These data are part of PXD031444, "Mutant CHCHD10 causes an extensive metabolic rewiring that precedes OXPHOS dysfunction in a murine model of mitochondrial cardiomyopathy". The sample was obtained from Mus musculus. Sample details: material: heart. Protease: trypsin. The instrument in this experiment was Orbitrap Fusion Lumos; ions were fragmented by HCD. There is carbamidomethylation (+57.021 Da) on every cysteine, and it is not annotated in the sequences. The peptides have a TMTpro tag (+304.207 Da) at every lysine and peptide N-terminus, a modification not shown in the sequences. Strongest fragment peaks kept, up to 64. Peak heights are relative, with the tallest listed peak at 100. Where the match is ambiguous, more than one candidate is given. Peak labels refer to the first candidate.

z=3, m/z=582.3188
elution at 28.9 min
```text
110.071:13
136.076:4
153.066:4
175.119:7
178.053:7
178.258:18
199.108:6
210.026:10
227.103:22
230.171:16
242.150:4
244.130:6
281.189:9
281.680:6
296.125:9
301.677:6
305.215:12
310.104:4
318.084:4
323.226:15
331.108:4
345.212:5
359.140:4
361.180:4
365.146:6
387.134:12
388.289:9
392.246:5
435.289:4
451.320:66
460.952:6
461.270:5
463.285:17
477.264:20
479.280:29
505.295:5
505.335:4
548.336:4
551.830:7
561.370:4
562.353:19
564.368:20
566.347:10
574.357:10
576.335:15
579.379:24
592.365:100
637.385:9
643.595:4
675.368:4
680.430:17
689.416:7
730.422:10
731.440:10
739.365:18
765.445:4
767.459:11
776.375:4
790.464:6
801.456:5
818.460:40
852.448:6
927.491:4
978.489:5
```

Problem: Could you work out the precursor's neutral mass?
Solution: In daltons, 1743.935, from (m/z − 1.00728) × 3.

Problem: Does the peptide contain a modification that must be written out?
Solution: The answer is no.

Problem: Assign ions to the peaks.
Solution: {"451.320": "y1+ +K", "579.379": "y2+ +Q", "680.430": "y3+ +T", "767.459": "y4+ +S", "927.491": "y5+ +C", "392.246": "b1+ +S", "479.280": "b2+ +S", "592.365": "b3+ +L", "689.416": "b4+ +P", "818.460": "b5+ +E", "978.489": "b6+ +C", "561.370": "y2-H2O+", "562.353": "y2-NH3+", "281.680": "y2-NH3++", "461.270": "b2-H2O+", "574.357": "b3-H2O+", "564.368": "a3+", "790.464": "a5+", "199.108": "int(PE-CO)", "227.103": "int(PE)", "387.134": "int(PEC)", "305.215": "whole tag"}

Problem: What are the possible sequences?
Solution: SSLPECSTQK, near certain

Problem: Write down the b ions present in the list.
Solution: b1, b2, b3, b4, b5 and b6.

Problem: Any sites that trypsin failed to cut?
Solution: Missed cleavages: none.

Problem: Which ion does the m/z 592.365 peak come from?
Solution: m/z 592.365 corresponds to b3+, i.e. the first 3 residues (SSL), charge 1+.

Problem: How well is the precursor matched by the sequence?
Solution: The m/z should be 582.3180 in theory, so the error is +1.3 ppm.